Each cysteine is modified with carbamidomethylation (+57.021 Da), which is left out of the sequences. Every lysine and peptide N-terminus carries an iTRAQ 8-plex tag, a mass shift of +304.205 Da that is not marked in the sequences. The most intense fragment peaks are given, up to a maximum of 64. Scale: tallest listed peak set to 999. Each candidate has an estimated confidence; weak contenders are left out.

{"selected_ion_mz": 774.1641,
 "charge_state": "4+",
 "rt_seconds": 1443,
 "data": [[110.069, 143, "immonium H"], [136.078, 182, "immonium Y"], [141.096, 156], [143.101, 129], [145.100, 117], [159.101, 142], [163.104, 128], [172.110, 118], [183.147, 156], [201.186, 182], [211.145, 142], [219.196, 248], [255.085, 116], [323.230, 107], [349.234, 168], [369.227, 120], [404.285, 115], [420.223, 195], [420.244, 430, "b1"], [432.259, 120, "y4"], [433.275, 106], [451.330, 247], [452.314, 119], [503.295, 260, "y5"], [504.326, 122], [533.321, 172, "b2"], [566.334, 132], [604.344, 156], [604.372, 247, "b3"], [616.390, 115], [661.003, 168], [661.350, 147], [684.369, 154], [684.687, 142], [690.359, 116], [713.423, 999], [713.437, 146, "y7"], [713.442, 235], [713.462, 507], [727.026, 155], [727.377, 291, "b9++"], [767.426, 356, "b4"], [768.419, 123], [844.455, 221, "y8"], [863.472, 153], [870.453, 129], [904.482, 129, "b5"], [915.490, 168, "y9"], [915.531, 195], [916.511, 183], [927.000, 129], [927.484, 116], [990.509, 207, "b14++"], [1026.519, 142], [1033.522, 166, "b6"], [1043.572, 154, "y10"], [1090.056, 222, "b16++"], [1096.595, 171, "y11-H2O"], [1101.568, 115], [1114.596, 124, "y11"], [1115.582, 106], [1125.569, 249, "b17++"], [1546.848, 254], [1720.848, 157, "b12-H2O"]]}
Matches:
1. DIAYHEYTRPTSIQAQAMPIALSGR	99%
Mods: only the fixed ones
Elemental formula: C129[13C]7H217N38[15N]O41S
Monoisotopic mass: 3092.6020 Da
Precursor mass error: +8.2 ppm
Intensity explained: 36%
Bonds covered: 14 of 24
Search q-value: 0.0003
Residues whose order the peaks leave open: Y7-R9, P10-Q14, P19-I20, L22-R25

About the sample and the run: Organism of origin: Arachis hypogaea. Digestion: trypsin. For these measurements the instrument was TripleTOF 5600.